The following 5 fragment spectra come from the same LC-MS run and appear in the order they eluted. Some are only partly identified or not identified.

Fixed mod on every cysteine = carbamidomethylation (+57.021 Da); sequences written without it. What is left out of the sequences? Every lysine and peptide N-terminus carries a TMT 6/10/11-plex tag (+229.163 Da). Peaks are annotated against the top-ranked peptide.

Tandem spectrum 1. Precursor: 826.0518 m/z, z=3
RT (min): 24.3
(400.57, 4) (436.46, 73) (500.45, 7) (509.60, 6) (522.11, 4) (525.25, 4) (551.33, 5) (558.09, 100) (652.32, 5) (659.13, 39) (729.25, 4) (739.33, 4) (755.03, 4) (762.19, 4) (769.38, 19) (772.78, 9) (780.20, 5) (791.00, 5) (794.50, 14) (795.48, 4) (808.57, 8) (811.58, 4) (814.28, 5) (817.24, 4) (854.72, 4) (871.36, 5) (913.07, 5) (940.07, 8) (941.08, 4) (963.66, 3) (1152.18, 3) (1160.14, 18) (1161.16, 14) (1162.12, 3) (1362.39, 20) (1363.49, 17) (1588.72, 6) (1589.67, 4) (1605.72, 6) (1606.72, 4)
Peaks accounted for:
y6 652.32
y7 780.20
y8 940.07
y10 1160.14
y12 1362.39
b6 871.36
b6^2 436.46
b7^2 500.45
b8^2 558.09
b10^2 659.13
b14^2 913.07
b15^2 963.66
y7-H2O 762.19
b3-NH3 525.25
y14-H2O^2 or y14-NH3^2 794.50
y8+i 941.08
y10+i 1161.16
y12+i 1363.49
Likeliest peptide: RGVITDQN(+0.98)SDGYCQTGTMSR
Chance of being right: 85%
Alternative assignments: none
Calculated monoisotopic mass: 2475.1321 Da | Residues the ladder does not order: R1-D6, S9-D10, G11-Y12, G16-R20

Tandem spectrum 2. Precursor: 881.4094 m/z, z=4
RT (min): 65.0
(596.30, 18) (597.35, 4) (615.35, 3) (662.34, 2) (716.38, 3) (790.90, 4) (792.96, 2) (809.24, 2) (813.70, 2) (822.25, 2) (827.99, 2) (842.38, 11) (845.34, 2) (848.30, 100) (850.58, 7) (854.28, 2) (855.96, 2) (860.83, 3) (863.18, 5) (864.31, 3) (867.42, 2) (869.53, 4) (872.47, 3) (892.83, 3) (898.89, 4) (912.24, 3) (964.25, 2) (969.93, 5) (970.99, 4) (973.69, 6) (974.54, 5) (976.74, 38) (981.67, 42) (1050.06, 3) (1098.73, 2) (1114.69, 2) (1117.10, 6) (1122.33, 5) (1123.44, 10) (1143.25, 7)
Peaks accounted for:
y6 596.30
y27^3 848.30
b5 662.34
b8 981.67
y27-H2O^3 842.38
b29^3 or b19^2 976.74
y6+i 597.35
Likeliest peptide: GGNFGFGDSR(+28.03)GGGGNFGPGPGSNFRGGSDGYGSGR
Chance of being right: 20%
Alternative assignments: GGNFGFGDSRGGGGNFGPGPGSNFR(+28.03)GGSDGYGSGR [10%]

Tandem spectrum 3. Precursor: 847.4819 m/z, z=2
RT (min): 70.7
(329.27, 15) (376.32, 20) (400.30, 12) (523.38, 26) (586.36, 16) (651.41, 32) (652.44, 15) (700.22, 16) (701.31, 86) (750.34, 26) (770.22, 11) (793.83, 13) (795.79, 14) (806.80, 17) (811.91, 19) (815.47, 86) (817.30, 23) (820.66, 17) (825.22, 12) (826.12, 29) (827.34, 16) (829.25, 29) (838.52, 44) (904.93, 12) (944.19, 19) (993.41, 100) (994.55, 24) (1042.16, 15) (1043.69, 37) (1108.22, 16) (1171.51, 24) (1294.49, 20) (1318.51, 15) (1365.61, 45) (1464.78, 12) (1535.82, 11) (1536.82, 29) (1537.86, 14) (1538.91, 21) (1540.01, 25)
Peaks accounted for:
y1 376.32
y2 523.38
y3 651.41
y4 750.34
y7 993.41
y10 1294.49
y11 1365.61
b1 329.27
b2 400.30
b4 586.36
b5 701.31
b8 944.19
b9 1043.69
b10 1171.51
b11 1318.51
prec-H2O^2 838.52
y3+i 652.44
y7+i 994.55
Likeliest peptide: VAGQ(+0.98)DGSVVQFK
Chance of being right: 95%
Alternative assignments: none
Calculated monoisotopic mass: 1692.9452 Da | Residues the ladder does not order: G3-Q4, G6-V8

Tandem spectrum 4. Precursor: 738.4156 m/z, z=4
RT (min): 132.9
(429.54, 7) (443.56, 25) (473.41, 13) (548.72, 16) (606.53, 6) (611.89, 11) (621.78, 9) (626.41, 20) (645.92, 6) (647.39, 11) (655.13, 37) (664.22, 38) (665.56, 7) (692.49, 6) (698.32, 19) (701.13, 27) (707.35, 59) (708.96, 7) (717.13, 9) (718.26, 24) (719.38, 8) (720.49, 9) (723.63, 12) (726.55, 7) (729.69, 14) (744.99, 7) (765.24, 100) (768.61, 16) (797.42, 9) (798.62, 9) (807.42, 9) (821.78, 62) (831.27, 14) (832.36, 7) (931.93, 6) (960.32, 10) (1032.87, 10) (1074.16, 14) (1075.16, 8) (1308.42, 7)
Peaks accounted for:
y5 647.39
y6 718.26
y7 831.27
y8 960.32
y10^2 606.53
y11^2 655.13
b4^2 443.56
b6^2 548.72
b7^2 621.78
b8^2 665.56
b11^2 765.24
b12^2 821.78
b15^3 664.22
b16^3 707.35
b17^3 744.99
b9^2 or y6-NH3 701.13
y6+i 719.38
y7+i 832.36
Likeliest peptide: GQKIPIFSAAGLPHN(+0.98)EIAAQICR
Chance of being right: 40%
Alternative assignments: GQKIPIFSAAGLPHNEIAAQICR isolated at M+1 [25%]; GQ(+0.98)KIPIFSAAGLPHNEIAAQICR [15%]

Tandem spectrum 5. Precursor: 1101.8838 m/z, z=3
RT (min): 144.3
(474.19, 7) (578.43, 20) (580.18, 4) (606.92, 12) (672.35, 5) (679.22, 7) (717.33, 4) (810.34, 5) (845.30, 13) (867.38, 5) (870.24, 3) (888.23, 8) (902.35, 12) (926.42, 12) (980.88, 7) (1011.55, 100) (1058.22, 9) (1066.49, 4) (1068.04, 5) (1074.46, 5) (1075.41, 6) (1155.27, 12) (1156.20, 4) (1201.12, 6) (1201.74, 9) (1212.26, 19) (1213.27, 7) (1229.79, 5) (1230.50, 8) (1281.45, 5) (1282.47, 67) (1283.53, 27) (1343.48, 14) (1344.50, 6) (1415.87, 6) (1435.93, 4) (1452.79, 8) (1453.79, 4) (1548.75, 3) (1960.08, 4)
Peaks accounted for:
y4 474.19
y8 888.23
y10 1058.22
y11 1155.27
y11^2 578.43
y12 1212.26
y12^2 606.92
y13 1343.48
y13^2 672.35
y19^2 926.42
y21^2 1011.55
y22^2 1068.04
y25^2 1201.74
y26^2 1230.50
y30^2 1435.93
b5 717.33
b6 845.30
b7 902.35
b11 1282.47
b13 1452.79
b19^2 980.88
b28^2 1415.87
b14-NH3 1548.75
y11+i 1156.20
y12+i 1213.27
b11+i 1283.53
y13+i 1344.50
b13+i 1453.79
Likeliest peptide: GFP(+15.99)GIQGPP(+15.99)GLP(+15.99)GP(+15.99)PGAAVMGPP(+15.99)GPP(+15.99)GFP(+15.99)GER
Chance of being right: 35%
Alternative assignments: none

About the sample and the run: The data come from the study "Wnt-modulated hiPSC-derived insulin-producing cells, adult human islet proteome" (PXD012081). The sample was prepared from Homo sapiens. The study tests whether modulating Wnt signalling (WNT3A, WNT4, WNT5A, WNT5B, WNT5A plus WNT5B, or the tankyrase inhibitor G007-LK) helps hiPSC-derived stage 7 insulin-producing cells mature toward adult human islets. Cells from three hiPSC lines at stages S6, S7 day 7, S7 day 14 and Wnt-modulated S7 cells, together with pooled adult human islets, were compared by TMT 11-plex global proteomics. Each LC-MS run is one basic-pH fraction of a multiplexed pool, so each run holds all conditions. Protein cleavage by trypsin. Precursors were fragmented using CID; instrument: Orbitrap Fusion. Fragments were measured at unit resolution, so match them within 0.5 m/z.